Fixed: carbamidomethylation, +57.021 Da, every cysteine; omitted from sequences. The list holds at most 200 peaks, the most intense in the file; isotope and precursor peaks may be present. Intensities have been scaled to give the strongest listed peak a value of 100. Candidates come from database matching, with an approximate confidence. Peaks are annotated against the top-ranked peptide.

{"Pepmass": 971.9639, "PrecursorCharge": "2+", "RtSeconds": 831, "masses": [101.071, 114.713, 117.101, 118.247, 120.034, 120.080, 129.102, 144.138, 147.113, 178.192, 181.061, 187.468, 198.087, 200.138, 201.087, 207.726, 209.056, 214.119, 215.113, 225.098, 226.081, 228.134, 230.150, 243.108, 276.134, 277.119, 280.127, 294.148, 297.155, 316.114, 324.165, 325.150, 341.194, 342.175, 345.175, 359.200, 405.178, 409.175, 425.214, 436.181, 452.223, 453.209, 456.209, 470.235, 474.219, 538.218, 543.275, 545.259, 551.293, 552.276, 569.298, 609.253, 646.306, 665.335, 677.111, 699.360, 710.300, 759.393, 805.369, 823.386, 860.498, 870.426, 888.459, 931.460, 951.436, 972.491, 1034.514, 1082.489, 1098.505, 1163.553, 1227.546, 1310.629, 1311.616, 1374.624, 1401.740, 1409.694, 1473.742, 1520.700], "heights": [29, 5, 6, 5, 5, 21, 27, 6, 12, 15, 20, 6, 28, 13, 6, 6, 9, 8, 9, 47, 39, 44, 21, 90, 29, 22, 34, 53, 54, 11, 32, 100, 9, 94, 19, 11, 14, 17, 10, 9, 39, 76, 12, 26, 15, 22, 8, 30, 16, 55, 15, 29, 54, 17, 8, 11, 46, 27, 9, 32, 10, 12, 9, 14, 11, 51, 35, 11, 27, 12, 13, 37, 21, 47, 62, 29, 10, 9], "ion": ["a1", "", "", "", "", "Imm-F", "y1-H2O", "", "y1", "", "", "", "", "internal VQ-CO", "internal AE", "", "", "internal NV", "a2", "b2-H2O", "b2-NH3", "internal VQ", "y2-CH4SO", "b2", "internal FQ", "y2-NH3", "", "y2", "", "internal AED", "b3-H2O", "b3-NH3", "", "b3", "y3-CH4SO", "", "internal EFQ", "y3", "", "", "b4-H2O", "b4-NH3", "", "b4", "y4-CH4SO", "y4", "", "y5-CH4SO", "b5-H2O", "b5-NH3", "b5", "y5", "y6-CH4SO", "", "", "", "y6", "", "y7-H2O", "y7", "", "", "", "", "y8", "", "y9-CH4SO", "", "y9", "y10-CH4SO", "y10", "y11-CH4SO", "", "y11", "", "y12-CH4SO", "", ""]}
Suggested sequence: QNVQVFEFQLTAEDM[Oxidation]K [99%]
PTMs: oxidation on M15
Chemical formula: C85H131N21O29S
Bonds covered: 14 of 15
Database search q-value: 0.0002
Order not shown by the fragments: Q1-N2

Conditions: Peptides were produced with trypsin as the protease. Instrument used: Orbitrap Fusion Lumos.